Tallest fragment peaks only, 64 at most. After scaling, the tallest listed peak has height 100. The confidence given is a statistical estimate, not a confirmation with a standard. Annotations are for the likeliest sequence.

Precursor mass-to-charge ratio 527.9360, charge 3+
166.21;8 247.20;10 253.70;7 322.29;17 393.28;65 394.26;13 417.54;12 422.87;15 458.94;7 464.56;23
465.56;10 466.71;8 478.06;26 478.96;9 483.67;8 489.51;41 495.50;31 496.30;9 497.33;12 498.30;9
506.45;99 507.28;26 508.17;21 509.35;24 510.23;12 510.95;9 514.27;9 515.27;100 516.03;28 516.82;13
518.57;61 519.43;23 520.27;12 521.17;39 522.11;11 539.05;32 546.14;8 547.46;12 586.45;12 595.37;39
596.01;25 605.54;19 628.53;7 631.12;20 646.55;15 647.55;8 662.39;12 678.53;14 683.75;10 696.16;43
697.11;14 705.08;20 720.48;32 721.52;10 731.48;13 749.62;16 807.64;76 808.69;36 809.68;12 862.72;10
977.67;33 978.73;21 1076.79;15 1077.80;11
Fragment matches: 322.29 = y2+ +M(+15.99)R, 393.28 = y3+ +A, 506.45 = y4+ +I, 253.70 = y4++, 605.54 = y5+ +V, 720.48 = y6+ +D, 417.54 = y7++ +L, 662.39 = b6+, 749.62 = b7+ +S, 862.72 = b8+ +L, 977.67 = b9+ +D, 489.51 = b9++, 1076.79 = b10+ +V, 539.05 = b10++, 595.37 = b11++ +I, 631.12 = b12++ +A, 731.48 = b7-H2O+, 422.87 = b8-H2O++, 586.45 = b11-H2O++, 394.26 = y3+ isotope, 507.28 = y4+ isotope, 721.52 = y6+ isotope, 978.73 = b9+ isotope, 1077.80 = b10+ isotope
Assignment: KFDGDVSLDVIAM(+15.99)R (confidence 99%)
Formula: C68H112N18O23S
Error: -0.4 ppm
Bonds covered: 7 of 13
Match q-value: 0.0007
Species: Selaginella moellendorffii
Precursor neutral mass: 1580.786 Da

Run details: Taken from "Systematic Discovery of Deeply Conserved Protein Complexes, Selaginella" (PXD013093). Organism(s): Selaginella moellendorffii. Sample conditions: run type: fraction series; material: green tissue; extract: native protein extract, size exclusion chromatography; fraction: SEC fraction 12. Cleaved with trypsin. Measured on Orbitrap Fusion Lumos. Low-resolution MS/MS; allow 0.5 m/z on fragment masses.